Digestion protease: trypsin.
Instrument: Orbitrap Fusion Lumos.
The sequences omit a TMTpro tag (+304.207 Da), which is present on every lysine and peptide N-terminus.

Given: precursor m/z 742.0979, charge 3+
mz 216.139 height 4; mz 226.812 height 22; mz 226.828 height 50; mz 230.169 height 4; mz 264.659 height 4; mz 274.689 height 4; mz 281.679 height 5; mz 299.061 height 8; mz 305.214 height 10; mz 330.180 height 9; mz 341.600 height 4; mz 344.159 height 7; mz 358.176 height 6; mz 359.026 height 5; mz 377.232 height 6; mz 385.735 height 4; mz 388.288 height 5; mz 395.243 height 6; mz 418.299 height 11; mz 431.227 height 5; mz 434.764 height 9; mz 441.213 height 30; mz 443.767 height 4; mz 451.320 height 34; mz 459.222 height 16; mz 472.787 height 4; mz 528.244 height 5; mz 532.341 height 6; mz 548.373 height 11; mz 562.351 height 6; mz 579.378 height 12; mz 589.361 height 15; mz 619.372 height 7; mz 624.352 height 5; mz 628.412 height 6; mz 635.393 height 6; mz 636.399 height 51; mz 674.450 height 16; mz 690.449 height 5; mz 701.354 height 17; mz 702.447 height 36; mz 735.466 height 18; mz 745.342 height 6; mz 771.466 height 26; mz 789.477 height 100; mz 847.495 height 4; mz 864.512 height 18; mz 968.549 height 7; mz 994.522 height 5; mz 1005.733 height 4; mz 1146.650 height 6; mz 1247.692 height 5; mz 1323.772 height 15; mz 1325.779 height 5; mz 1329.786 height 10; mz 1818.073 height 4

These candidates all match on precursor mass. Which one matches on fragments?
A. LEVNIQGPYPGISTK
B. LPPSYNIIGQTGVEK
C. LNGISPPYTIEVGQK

C, LNGISPPYTIEVGQK. Compare the matched b and y ions: 2 for A, 2 for B and 12 for C.

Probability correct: 99%
Marked peaks: 281.679 [y2-NH3++], 305.214 [whole tag], 358.176 [internal PPY], 418.299 [b1], 451.320 [y1], 459.222 [internal PPYT], 532.341 [b2], 562.351 [y2-NH3], 579.378 [y2], 589.361 [b3], 619.372 [y3-NH3], 636.399 [y3], 674.450 [a4], 701.354 [internal PPYTIE], 702.447 [b4], 735.466 [y4], 771.466 [b5-H2O], 789.477 [b5], 864.512 [y5], 1146.650 [b8], 1247.692 [b9]